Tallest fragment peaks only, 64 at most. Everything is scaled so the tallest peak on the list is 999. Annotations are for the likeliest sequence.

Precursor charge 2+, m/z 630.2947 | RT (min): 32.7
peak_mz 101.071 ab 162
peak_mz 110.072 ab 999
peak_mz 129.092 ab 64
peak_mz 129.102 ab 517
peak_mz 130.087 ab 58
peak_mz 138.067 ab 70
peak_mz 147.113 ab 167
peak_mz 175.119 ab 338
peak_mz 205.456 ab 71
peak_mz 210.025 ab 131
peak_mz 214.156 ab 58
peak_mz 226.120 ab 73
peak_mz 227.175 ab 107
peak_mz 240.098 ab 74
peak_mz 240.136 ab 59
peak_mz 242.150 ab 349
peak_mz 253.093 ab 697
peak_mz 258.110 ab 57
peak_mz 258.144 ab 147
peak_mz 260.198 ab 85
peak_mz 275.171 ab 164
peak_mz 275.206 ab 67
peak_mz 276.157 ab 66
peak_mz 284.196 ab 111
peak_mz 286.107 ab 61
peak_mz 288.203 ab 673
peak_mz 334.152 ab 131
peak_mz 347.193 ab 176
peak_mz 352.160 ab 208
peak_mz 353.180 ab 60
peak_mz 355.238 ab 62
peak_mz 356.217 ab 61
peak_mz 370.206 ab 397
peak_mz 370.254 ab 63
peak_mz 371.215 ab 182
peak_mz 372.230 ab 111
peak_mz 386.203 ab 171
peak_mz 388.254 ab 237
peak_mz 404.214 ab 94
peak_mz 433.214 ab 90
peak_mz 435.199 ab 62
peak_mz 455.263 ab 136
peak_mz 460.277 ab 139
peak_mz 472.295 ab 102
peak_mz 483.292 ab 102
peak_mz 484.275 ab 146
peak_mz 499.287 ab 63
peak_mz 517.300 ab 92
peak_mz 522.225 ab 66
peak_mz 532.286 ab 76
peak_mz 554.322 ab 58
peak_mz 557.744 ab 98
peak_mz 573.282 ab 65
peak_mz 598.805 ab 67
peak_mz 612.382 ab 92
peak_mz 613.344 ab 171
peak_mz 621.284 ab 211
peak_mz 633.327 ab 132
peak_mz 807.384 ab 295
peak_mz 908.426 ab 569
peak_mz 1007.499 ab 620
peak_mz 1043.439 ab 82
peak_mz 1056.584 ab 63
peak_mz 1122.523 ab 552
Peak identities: 175.12 = y1; 433.21 = y5; 532.29 = y6; 633.33 = y7; 807.38 = y8; 908.43 = y9; 1007.50 = y10; 1122.52 = y11; 253.09 = b2; 352.16 = b3; 334.15 = b3-H2O; 435.20 = b4-H2O; 621.28 = p-H2O++; 110.07 = immonium H
Sequences that fit:
#1 HDVTC[Propionamide]TVSGGGR [90%]
Precursor mass error: +1.9 ppm
Intensity explained: 43%
Bonds covered: 8 of 11
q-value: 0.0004
Observed mass: 1258.575 Da
Stretches of unproven order: S8-G11

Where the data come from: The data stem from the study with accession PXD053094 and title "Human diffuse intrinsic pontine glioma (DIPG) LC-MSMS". Sample: Homo sapiens. Sample details: material: anti-Flag immunoprecipitate from whole-cell lysate; extract: Flag affinity pull-down, SDS-PAGE gel bands. Digestion of the proteins employed trypsin. Note that the data were acquired on Q Exactive HF with HCD fragmentation.